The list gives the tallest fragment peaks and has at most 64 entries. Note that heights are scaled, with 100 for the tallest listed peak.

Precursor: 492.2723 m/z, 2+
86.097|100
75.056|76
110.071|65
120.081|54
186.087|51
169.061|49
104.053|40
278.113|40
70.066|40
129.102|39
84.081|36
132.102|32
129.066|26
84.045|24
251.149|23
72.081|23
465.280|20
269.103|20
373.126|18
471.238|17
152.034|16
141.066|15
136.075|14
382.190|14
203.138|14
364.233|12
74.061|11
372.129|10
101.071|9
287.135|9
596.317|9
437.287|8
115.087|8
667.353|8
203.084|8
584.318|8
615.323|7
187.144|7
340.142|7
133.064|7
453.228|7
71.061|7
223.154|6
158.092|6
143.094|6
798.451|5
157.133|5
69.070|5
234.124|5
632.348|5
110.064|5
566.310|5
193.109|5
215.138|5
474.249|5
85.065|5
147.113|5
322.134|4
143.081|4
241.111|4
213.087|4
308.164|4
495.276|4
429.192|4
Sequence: GQTLLHMAI 99%
Modifications: none
Theoretical neutral mass: 982.5270 Da
Error: +3.1 ppm
Intensity explained: 46%
Bonds covered: 6 of 8
From protein: Rabankyrin-5 (ANKFY1, Q9P2R3)
Position in protein: 622-630
Taxon: Homo sapiens
Observed mass: 982.530 Da
Order not shown by the fragments: G1-Q2, H6-M7
Ion assignments: y1 = 132.102, y2 = 203.138, y4 = 471.238, y5 = 584.318, y7 = 798.451, b2 = 186.087, b3 = 287.135, y4-H2O = 453.228, b2-NH3 = 169.061, b6-H2O = 632.348, a2 = 158.092, HMA internal = 340.142, LLH internal = 364.233, LHM internal = 382.190, TLLH internal = 465.280, LLHM internal = 495.276, imm. T = 74.061, imm. Q-NH3 = 84.045, imm. L/I = 86.097, imm. Q = 101.071, imm. M = 104.053, imm. H = 110.071

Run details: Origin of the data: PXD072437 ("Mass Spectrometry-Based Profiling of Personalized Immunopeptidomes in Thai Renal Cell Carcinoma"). Sample source (organism): Homo sapiens. Tissue pulverised and lysed; HLA class I complexes immunopurified with W6/32 antibody on Protein G; peptides eluted in 10% acetic acid; offline RP-HPLC into 11 pooled fractions; nano LC-MS/MS on Q Exactive, label-free. Keep in mind that nobody digested this sample with a protease before measuring it. Mass spectrometer: Q Exactive HF.